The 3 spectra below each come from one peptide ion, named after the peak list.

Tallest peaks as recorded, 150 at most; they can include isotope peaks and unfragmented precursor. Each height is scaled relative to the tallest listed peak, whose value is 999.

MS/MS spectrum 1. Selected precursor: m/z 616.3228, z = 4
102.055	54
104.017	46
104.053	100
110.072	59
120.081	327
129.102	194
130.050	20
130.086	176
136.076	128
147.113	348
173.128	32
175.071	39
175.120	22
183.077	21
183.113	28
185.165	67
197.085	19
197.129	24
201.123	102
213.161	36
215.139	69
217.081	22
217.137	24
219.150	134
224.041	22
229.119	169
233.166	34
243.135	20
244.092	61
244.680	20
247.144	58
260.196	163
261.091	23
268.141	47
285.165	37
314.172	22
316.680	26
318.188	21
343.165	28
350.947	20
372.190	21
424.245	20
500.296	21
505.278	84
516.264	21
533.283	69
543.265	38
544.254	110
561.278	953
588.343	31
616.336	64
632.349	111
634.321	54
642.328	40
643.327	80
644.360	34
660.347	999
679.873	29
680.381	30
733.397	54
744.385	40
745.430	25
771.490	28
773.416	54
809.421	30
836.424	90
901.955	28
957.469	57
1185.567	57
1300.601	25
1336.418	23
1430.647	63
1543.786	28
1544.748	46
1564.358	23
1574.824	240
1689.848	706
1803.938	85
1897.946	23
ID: QRFEVIDSENLREIVENMIK (very high)
Elemental formula: C106H176N30O35S
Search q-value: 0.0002
Observed mass: 2461.262 Da
Identified fragments: E immonium at 102.06, M immonium at 104.05, F immonium at 120.08, y1-H2O at 129.10, y1-NH3 at 130.09, y1 at 147.11, internal-VI-CO at 185.17, internal-EV-CO at 201.12, internal-VI at 213.16, internal-EI-CO at 215.14, internal-SE at 217.08, internal-EV at 229.12, internal-EI at 243.14, internal-EN at 244.09, y2 at 260.20, b2-NH3 at 268.14, b2 at 285.17, y4 at 505.28, a4 at 533.28, b4-H2O at 543.27, b4-NH3 at 544.25, b4 at 561.28, a5 at 632.35, y5 at 634.32, b5-H2O at 642.33, b5-NH3 at 643.33, b5 at 660.35, y11++ at 679.87, y11++ 13C at 680.38, y6 at 733.40, b12++ at 744.39, a6 at 745.43, b6 at 773.42, y14-H2O++ at 836.42, y15++ at 901.96, b8-H2O at 957.47, y13 at 1574.82, y14 at 1689.85

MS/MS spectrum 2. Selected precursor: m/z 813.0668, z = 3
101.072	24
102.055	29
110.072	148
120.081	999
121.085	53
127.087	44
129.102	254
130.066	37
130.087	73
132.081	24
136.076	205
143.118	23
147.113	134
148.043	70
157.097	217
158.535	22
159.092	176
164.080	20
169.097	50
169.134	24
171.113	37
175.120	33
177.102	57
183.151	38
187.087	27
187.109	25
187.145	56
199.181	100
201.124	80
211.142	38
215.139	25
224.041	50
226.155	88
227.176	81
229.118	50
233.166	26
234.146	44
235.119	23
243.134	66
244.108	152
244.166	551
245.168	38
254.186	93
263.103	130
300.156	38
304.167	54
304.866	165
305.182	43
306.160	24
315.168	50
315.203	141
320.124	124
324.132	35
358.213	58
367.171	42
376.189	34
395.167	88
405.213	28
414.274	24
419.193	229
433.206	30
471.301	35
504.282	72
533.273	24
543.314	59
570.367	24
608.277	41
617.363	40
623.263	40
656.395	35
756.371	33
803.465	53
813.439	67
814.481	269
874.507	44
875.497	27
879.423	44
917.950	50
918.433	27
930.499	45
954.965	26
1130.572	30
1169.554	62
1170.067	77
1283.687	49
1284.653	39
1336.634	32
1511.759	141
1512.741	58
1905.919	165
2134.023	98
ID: VGFDIAADHPMGPEASWLEVAPK (very high)
Elemental formula: C111H165N27O33S
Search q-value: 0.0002
Observed mass: 2436.179 Da
Identified fragments: E immonium at 102.06, H immonium at 110.07, F immonium at 120.08, F immonium 13C at 121.09, a2 at 129.10, y1-NH3 at 130.09, internal-VA-CO at 143.12, y1 at 147.11, b2 at 157.10, W immonium at 159.09, internal-AP at 169.10, internal-VA at 171.11, internal-DI-CO at 201.12, internal-LE-CO at 215.14, y2-H2O at 226.16, internal-DI at 229.12, internal-HP at 235.12, internal-LE at 243.13, y2 at 244.17, y2 13C at 245.17, internal-FD at 263.10, internal-DIA at 300.16, b3 at 304.17, y3 at 315.20, internal-GFD at 320.12, internal-ADH at 324.13, internal-FDI at 376.19, internal-AADH at 395.17, y4 at 414.27, b4 at 419.19, internal-GFDI at 433.21, y5 at 543.31, y6 at 656.40, y14++ at 756.37, y17++ at 917.95, y22++ at 1169.55, y12 at 1283.69, y14 at 1511.76, y18 at 1905.92, y20 at 2134.02

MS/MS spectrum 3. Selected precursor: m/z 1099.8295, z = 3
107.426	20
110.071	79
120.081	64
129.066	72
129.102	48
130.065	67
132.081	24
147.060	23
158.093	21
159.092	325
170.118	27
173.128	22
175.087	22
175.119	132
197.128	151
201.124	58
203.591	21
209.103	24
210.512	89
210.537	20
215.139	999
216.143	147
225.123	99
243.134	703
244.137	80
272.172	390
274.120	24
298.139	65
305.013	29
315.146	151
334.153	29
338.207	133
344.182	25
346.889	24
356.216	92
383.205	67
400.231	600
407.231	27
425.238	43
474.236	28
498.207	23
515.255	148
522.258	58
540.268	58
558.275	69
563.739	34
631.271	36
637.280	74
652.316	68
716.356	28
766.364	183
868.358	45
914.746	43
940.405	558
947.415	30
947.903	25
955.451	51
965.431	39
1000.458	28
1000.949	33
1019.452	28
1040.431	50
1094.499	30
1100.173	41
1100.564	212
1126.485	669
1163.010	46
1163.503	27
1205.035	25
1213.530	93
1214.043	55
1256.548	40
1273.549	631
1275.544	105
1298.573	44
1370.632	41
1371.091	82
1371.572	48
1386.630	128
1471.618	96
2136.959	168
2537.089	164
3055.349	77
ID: EILSDWQTGMHAGGGWNALFWC[+71.0371]NHDQPR (high)
Observed mass: 3296.467 Da
Identified fragments: H immonium at 110.07, F immonium at 120.08, internal-AG at 129.07, y1-NH3 at 158.09, W immonium at 159.09, internal-LS-CO at 173.13, y1 at 175.12, internal-LS at 201.12, internal-HA at 209.10, a2 at 215.14, a2 13C at 216.14, b2-H2O at 225.12, b2 at 243.13, b2 13C at 244.14, y2 at 272.17, internal-WQ at 315.15, internal-FW at 334.15, b3-H2O at 338.21, b3 at 356.22, y3-NH3 at 383.21, y3 at 400.23, b4-H2O at 425.24, y4 at 515.26, b5-H2O at 540.27, b5 at 558.28, y8++ at 563.74, y9++ at 637.28, y5 at 652.32, y6 at 766.36, y7 at 940.41, b18-H2O++ at 947.42, b18-NH3++ at 947.90, b8-H2O at 955.45, y17++ at 1000.46, y8 at 1126.49, y20++ at 1163.01, y20++ 13C at 1163.50, y21-NH3++ at 1205.04, y21++ at 1213.53, y9-NH3 at 1256.55, y9 at 1273.55, b11 at 1298.57, y10 at 1386.63, y25++ at 1471.62, y18 at 2136.96, y22-NH3 at 2537.09, y26 at 3055.35

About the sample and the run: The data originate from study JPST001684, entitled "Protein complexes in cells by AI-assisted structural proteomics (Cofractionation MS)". The origin of the sample is Bacillus subtilis subsp. subtilis str. 168. Peptides were generated by digestion with trypsin. MS/MS acquired on Q Exactive.